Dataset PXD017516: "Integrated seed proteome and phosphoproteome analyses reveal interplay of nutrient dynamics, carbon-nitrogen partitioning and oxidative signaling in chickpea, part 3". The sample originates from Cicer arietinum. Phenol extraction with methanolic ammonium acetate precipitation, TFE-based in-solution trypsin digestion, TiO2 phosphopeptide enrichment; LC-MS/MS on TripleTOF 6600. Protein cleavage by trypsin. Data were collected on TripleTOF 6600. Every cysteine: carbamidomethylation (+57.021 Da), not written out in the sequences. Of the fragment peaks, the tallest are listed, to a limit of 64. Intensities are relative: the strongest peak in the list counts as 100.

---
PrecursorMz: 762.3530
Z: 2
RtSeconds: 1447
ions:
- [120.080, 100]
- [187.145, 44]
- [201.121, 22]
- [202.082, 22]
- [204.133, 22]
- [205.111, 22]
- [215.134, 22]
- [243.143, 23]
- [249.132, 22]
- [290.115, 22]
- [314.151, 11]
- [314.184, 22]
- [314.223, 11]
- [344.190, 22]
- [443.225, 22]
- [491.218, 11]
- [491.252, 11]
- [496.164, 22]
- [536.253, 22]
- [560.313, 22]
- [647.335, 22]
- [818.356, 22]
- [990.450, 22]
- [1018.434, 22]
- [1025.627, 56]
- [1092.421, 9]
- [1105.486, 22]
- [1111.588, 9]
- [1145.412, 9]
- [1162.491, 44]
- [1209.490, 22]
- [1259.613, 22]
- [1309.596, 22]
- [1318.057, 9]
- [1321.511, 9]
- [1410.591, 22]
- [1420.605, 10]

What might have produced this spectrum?
#1 ITFGDDNNSLDQGK: 0.99

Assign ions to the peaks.
immonium F 120.080
a2 187.145
y2 204.133
y3-H2O 314.184
y5 560.313
y6 647.335
y9 990.450
y10 1105.486
y11 1162.491
y13 1410.591

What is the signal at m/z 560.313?
m/z 560.313, ion y5, the last 5 residues (LDQGK), charge 1+.

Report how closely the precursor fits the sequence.
The error is +1.0 ppm, given a calculated m/z of 762.3523.

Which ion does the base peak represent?
At m/z 120.080 the ion is immonium F, which denotes the immonium ion of phenylalanine.